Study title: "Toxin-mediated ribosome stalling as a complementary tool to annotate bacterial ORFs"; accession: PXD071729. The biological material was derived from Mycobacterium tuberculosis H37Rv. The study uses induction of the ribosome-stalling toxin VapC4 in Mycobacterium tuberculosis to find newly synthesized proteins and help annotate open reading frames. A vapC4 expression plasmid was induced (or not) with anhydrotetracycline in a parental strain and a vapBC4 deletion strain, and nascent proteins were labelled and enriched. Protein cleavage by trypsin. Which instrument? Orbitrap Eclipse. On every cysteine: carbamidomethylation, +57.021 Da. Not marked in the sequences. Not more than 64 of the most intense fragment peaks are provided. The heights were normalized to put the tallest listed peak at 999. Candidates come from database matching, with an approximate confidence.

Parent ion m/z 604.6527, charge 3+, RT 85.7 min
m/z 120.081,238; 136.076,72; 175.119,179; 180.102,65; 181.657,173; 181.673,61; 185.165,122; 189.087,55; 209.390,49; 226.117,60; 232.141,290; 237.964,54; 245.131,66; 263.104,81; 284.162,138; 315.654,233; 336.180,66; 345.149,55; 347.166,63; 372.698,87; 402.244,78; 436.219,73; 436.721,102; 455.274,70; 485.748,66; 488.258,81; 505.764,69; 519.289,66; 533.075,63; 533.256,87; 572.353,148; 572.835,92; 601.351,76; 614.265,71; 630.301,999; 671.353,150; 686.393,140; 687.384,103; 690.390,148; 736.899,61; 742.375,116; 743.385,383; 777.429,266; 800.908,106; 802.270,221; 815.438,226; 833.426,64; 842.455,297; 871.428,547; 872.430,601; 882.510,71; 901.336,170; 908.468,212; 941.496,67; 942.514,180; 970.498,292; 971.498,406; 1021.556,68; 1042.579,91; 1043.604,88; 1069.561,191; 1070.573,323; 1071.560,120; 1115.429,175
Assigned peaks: y1 175.119, y2 232.141, y3 347.166, y5 630.301, y5 2+ 315.654, y6 743.385, y7 842.455, y9 1070.573, b4 455.274, b6 671.353, b6 2+ 336.180, b8 871.428, b8 2+ 436.219, b9 970.498, b9 2+ 485.748, b10 1069.561, b8 iso1 872.430
First choice: RAVQTDAEVVLPWDGR
Certainty: very high, 99%
PTMs: none
Precursor error: +2.0 ppm
Cleavages seen: 10 of 15
Protein: Probable molybdenum cofactor guanylyltransferase (mobA, P9WJQ9)
Protein positions: 122-137
Species: Mycobacterium tuberculosis
Order not fixed by the main ion series: R1-Q4, T5-D6, P12-W13